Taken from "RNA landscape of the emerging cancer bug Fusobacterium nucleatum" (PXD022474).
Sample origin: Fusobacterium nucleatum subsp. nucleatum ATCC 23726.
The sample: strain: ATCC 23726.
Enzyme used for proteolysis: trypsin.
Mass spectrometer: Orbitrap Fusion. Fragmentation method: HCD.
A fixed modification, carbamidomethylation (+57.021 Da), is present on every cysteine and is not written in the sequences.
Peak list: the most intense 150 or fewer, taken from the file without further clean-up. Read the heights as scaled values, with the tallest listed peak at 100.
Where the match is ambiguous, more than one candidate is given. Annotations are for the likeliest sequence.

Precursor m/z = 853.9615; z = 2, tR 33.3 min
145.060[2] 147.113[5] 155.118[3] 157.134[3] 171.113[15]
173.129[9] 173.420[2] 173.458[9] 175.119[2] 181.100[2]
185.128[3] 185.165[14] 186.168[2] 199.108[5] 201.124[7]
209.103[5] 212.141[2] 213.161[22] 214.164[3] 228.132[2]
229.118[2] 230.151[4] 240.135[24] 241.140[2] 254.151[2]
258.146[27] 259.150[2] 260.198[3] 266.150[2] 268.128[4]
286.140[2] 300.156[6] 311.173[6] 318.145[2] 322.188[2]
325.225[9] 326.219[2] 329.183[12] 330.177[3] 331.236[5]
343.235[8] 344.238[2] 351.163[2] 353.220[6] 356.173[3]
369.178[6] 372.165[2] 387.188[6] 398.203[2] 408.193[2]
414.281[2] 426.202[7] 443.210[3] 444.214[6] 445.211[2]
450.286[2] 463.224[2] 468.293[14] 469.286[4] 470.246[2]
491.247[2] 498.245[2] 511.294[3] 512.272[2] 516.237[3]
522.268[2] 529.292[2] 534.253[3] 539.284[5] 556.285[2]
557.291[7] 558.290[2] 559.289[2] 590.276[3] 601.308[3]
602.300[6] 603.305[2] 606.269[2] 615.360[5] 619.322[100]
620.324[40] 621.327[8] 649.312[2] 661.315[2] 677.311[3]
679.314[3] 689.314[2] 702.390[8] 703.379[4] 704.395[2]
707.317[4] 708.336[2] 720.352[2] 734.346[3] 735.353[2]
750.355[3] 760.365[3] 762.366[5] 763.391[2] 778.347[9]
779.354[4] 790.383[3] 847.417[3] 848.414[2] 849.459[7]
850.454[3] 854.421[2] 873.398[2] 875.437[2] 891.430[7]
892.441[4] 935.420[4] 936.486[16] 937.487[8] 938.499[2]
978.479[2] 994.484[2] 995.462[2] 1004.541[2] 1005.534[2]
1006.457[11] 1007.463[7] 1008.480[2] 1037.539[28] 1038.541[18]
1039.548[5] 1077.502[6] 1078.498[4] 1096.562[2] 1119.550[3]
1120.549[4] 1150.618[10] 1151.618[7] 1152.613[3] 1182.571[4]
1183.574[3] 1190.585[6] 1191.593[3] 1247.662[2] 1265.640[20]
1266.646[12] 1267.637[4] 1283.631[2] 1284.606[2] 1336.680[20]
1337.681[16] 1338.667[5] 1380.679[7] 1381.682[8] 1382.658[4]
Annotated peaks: 147.11 = y1, 171.11 = b2, 230.15 = a3, 240.14 = b3-H2O, 241.14 = b3-H2O M+1, 258.15 = b3, 259.15 = b3 M+1, 260.20 = y2, 300.16 = internal IAD, 322.19 = internal HAI, 329.18 = internal GSIA, 331.24 = y3, 353.22 = b4-H2O, 356.17 = internal FHA, 372.17 = internal SFH, 387.19 = internal SIAD, 468.29 = y4, 539.28 = b6-H2O, 557.29 = b6, 558.29 = b6 M+1, 615.36 = y5, 702.39 = y6, 849.46 = y7, 936.49 = y8, 937.49 = y8 M+1, 1005.53 = b10, 1037.54 = y9, 1038.54 = y9 M+1, 1039.55 = y9 M+2, 1150.62 = y10, 1151.62 = y10 M+1, 1152.61 = y10 M+2, 1247.66 = y11-H2O, 1265.64 = y11, 1266.65 = y11 M+1, 1336.68 = y12, 1337.68 = y12 M+1
Leading candidate: IGSIADITSFSFHAIK
Confidence in the match: very high
Calculated monoisotopic mass: 1705.9039 Da
Explained intensity: 38%
Protein's organism: Fusobacterium nucleatum
Observed mass: 1705.908 Da
Order not shown by the fragments: I1-G2